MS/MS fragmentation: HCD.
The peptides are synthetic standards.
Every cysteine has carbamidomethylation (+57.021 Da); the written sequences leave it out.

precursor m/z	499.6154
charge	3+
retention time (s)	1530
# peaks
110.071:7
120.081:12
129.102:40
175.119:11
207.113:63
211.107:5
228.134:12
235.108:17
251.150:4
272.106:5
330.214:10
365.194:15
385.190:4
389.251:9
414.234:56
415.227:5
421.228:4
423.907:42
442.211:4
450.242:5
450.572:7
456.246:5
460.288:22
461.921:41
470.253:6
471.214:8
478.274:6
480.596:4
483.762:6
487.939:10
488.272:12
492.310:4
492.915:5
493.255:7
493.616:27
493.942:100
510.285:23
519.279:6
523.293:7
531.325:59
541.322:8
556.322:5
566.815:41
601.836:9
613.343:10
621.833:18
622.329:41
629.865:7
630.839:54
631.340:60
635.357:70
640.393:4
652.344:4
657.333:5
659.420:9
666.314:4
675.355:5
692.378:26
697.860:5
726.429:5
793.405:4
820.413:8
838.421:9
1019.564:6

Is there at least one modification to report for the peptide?
No, there is none to report.

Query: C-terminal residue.
Arginine (R).

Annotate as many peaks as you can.
175.119: y1+ +R | 389.251: y3+ +TI | 460.288: y4+ +A | 531.325: y5+ +A | 659.420: y6+ +K | 330.214: y6++ | 1019.564: y9+ +SSW | 510.285: y9++ | 635.357: y11++ +HI | 423.907: y11+++ | 692.378: y12++ +N | 461.921: y12+++ | 228.134: b2+ +IN | 365.194: b3+ +H | 478.274: b4+ +I | 652.344: b6+ +SS | 838.421: b7+ +W | 483.762: b8++ +K | 519.279: b9++ +A | 211.107: b2-NH3+ | 820.413: b7-H2O+ | 493.616: precursor-H2O+++ | 493.942: precursor-NH3+++ | 251.150: internal HI | 110.071: imm H

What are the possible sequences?
INHISSWKAATIR (prob. 0.99)